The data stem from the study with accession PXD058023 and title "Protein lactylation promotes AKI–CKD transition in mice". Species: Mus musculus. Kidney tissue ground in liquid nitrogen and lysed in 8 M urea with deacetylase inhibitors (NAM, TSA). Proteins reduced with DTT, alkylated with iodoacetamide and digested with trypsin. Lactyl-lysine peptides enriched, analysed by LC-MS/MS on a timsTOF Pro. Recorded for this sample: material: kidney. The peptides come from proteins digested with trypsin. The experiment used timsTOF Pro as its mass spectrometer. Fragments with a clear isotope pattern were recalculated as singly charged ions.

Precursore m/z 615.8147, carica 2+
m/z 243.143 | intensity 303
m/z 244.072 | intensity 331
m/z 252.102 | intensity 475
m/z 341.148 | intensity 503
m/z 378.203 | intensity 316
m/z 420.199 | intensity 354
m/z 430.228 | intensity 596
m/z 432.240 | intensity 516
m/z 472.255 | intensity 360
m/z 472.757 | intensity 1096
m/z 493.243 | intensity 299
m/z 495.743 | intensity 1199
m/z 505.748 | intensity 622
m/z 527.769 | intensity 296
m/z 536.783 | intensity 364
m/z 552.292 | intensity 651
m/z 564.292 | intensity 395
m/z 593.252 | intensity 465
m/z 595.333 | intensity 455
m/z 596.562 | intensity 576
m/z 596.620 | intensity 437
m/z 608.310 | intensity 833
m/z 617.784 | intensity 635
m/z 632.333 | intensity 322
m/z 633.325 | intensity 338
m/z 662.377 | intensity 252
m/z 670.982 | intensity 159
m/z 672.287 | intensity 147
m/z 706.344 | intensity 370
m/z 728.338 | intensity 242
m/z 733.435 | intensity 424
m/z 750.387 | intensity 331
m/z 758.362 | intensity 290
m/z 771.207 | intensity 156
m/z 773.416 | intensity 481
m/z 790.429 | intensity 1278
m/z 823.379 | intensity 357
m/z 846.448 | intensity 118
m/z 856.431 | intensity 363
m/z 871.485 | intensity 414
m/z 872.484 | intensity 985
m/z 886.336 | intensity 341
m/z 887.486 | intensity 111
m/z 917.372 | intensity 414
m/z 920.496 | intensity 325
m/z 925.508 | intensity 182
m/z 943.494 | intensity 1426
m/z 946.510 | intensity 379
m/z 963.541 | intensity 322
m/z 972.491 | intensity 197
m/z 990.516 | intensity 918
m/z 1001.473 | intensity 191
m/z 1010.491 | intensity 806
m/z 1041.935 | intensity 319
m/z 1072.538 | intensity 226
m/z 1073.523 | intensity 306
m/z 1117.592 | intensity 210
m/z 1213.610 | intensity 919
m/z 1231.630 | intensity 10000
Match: ASEPK[+86.0368]EAVGEK
Certainty: 40%
Not ruled out: something unlisted, probability 60%
Fragment annotation: 432.240 is y4+; 846.448 is y7+; 943.494 is y8+; 472.255 is y8++; 1072.538 is y9+; 536.783 is y9++; 728.338 is b6+; 527.769 is y9-H2O++